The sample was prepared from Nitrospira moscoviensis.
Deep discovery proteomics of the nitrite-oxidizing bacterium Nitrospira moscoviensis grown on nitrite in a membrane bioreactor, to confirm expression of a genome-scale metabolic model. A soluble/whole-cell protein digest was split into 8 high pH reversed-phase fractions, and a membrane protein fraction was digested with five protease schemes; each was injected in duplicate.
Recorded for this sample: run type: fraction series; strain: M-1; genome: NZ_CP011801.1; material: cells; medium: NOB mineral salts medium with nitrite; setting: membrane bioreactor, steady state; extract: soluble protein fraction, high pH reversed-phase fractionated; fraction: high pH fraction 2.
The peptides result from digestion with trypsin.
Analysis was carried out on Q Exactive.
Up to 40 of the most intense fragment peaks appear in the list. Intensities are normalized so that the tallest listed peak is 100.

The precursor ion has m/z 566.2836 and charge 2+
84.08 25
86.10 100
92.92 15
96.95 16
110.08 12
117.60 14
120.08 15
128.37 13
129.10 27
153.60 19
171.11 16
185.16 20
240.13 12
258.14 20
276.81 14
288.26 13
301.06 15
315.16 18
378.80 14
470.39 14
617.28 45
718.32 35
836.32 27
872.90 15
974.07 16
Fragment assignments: y6 617.28, y7 718.32, b3 258.14, b4 315.16, y1-H2O 129.10, b3-H2O 240.13, int. GL 171.11, K-NH3 immonium 84.08, L/I immonium 86.10
Hits:
- SGLGVTPSNDGK - very likely
Precursor error: -3.6 ppm
Intensity explained: 54%
Cleavages seen: 4 of 11
Residues the ladder does not order: S1-L3, P7-K12